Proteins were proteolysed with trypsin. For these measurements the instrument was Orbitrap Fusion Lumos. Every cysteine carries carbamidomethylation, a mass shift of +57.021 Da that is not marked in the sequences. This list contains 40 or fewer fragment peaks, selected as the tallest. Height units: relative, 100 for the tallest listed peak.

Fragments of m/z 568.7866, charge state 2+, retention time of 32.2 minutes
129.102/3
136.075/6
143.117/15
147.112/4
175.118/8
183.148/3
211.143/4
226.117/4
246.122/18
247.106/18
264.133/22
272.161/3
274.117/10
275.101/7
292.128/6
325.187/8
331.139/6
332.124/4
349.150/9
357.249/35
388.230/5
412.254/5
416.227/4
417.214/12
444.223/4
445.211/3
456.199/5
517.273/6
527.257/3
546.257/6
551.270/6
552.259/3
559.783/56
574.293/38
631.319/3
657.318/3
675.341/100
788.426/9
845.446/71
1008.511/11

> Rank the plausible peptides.
QYGITGENVR
Assignment confidence: 99%
Competing matches: none found

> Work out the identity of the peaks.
[(175.118, "y1"), (388.230, "y3"), (517.273, "y4"), (574.293, "y5"), (675.341, "y6"), (788.426, "y7"), (845.446, "y8"), (1008.511, "y9"), (292.128, "b2"), (349.150, "b3"), (274.117, "b2-18"), (275.101, "b2-17"), (331.139, "b3-18"), (332.124, "b3-17"), (444.223, "b4-18"), (445.211, "b4-17"), (546.257, "b5-17"), (264.133, "a2"), (559.783, "precursor-18^2+"), (272.161, "int(GIT)"), (136.075, "Imm-Y")]

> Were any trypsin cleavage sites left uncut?
The peptide contains none.

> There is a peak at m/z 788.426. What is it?
The identity of the m/z 788.426 peak is y7: the last 7 residues (ITGENVR), charge 1+.

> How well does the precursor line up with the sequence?
From the calculated m/z, 568.7884, an error of -3.1 ppm follows.